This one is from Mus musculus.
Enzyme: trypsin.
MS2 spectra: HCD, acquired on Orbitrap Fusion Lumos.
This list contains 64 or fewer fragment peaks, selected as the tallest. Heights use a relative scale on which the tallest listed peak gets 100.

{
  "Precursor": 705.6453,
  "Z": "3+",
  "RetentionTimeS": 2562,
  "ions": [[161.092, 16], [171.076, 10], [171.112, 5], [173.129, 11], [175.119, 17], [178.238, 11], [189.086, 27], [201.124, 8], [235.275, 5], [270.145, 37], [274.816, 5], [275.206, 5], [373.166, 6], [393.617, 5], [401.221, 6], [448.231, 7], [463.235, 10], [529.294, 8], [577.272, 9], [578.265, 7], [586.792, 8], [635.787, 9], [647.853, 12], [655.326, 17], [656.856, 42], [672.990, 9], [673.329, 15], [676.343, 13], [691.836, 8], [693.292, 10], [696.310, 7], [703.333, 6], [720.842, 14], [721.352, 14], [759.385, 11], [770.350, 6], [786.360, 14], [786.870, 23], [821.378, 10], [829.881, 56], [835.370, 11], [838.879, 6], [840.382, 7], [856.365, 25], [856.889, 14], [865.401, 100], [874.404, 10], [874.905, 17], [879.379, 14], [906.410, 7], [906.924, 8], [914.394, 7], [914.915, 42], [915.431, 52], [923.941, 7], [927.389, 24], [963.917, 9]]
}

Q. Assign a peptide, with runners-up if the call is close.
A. STVASMMHRQET(ph)VEC(cam)LR - 0.99

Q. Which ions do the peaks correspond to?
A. a2 = 161.092, b2-H2O = 171.076, int(VA) = 171.112, int(TV-CO) = 173.129, y1 = 175.119, b2 = 189.086, int(TV) = 201.124, b3-H2O = 270.145, y3 = 448.231, b6 = 577.272, y9-H3PO4²⁺ = 586.792, y9²⁺ = 635.787, y10-H3PO4²⁺ = 655.326, precursor-H3PO4³⁺ = 672.990, precursor-H3PO4³⁺ iso1 = 673.329, y5 = 676.343, b13-H3PO4²⁺ = 720.842, y6-H3PO4 = 759.385, y12-H3PO4²⁺ = 786.360, y13-H3PO4²⁺ = 829.881, y12²⁺ = 835.370, y14-H3PO4²⁺ = 865.401, y14²⁺ = 914.394, y15²⁺ = 963.917

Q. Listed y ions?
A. y1, y3, y5, y9, y12, y14 and y15.

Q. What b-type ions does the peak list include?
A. b2 and b6.